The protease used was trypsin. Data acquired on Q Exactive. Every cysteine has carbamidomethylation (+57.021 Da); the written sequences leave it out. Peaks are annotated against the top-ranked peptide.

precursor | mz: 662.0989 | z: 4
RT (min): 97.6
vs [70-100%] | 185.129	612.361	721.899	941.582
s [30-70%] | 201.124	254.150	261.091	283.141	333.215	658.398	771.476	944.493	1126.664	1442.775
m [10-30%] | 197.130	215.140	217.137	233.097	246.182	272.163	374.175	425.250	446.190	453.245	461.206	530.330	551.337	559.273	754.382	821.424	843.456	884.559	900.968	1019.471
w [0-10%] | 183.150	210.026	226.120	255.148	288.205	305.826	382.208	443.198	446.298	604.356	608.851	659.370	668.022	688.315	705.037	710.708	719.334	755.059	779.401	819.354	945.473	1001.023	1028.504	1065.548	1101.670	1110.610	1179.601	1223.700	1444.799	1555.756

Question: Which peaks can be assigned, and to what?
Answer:
246.182	y2
333.215	y3
446.298	y4
1101.670	y10
551.337	y10^2
608.851	y11^2
1442.775	y13
721.899	y13^2
779.401	y14^2
843.456	y15^2
900.968	y16^2
944.493	y17^2
1001.023	y18^2
1065.548	y19^2
710.708	y19^3
754.382	y20^3
185.129	b2
272.163	b3
215.140	y4-17^2
254.150	b3-18
374.175	int(LME)
446.190	int(SDKD)
461.206	int(SLME)

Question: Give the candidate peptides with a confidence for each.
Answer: LASLMELSDKDPEDAVRSEILSVK
Match probability: 99%

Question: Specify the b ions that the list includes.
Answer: b2 and b3.